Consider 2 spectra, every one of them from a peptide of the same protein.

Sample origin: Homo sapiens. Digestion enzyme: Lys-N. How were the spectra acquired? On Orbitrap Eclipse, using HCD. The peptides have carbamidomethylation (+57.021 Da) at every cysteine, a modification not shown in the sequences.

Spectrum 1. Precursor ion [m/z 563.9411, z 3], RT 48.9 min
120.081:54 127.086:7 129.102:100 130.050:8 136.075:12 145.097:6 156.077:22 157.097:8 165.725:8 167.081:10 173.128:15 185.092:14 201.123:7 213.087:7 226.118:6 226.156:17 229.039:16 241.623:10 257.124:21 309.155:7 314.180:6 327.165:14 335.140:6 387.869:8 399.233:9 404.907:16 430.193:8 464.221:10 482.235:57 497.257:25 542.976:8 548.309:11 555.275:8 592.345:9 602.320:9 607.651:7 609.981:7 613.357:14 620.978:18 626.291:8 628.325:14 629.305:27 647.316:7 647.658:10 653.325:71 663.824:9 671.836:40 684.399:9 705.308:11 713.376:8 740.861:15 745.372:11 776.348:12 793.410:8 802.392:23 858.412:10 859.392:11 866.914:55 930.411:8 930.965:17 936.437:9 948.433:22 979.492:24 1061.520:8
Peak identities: b13²⁺ at 653.325, y4 at 482.235, imm F at 120.081, y5 at 629.305, b10 at 948.433, y1 at 156.077, y2 at 257.124, internal-PQT at 327.165, b8 at 776.348, b9-H2O at 859.392, b7 at 705.308, y4-H2O at 464.221, y4²⁺ at 241.623, b9-H2O²⁺ at 430.193, b10-H2O at 930.411, b11 at 1061.520, internal-PQT-H2O at 309.155
Peptide candidates: {"KTEGDSSATALFPQTH": "secure"}

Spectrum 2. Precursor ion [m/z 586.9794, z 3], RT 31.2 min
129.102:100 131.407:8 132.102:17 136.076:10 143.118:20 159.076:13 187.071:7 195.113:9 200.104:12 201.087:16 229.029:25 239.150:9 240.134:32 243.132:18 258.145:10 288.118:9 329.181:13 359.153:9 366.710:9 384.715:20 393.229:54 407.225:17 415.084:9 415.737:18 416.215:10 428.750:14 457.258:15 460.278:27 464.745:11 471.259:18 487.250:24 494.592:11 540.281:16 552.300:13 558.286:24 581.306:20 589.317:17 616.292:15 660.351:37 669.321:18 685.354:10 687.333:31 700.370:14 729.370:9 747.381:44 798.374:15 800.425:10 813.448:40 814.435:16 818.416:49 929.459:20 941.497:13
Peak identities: y8 at 818.416, y7 at 747.381, b7 at 813.448, y6 at 660.351, b2-NH3 at 240.134, y4 at 460.278, y9-NH3 at 929.459, precursor-NH3³⁺ at 581.306, y2-H2O at 243.132, b8²⁺ at 471.259, y5 at 589.317, y1 at 132.102, b7²⁺ at 407.225, internal-AE at 201.087, b6 at 700.370, b8 at 941.497, internal-AS at 159.076, internal-AEK at 329.181, internal-QA at 200.104, y9-H2O²⁺ at 464.745, internal-KE at 258.145, internal-SAEK at 416.215, y8-H2O at 800.425, y7-H2O at 729.370, internal-SAE at 288.118, internal-ASAE at 359.153, b2-H2O at 239.150, internal-EG at 187.071
Peptide candidates: {"KQKEEGLQASAEKAEL": "secure"}

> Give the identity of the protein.
Ankyrin-2 (ANK2, Q01484).